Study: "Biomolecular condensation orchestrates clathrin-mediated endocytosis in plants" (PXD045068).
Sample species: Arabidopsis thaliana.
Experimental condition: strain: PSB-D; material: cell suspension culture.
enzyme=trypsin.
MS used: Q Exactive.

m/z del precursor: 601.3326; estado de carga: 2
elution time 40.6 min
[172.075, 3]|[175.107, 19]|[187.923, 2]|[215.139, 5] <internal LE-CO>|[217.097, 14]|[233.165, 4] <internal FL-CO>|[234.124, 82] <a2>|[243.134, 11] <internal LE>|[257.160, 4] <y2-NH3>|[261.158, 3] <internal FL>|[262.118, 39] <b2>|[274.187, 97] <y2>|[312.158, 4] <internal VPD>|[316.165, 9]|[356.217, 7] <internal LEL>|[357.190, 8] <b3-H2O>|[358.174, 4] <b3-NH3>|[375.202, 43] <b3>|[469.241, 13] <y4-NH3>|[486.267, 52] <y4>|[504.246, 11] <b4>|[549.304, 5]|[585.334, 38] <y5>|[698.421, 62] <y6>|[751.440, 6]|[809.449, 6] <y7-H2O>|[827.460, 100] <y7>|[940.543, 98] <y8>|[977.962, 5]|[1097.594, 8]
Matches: {"NFLELVPDVR": "firm, 99%"}
Modified residues: none
Monoisotopic mass: 1200.6503 Da
Mass error: +0.3 ppm
Matched intensity: 91%
Bonds covered: 6 of 9
Protein: COP9 signalosome complex subunit 1 (CSN1, P45432)
Organism: Arabidopsis thaliana
Observed mass: 1200.651 Da